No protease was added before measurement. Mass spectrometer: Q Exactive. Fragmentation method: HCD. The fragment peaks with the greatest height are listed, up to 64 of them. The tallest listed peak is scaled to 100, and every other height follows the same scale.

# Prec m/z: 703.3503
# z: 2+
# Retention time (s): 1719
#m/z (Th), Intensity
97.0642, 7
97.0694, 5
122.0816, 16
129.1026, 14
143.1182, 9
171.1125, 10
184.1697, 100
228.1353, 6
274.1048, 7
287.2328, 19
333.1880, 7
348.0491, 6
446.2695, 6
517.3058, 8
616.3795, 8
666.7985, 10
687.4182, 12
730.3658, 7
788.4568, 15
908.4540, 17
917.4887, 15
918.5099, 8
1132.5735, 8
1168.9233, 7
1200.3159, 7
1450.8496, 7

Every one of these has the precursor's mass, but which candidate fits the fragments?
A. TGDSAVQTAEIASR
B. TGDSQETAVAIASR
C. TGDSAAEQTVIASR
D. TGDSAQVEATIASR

Best fit: B
Ion matches (b and y): 4 for A, 9 for B, 4 for C and 4 for D.

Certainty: 99%
Fragment annotation: {"333.1880": "y3", "446.2695": "y4", "517.3058": "y5", "616.3795": "y6", "687.4182": "y7", "788.4568": "y8", "917.4887": "y9", "1132.5735": "y11", "274.1048": "b3"}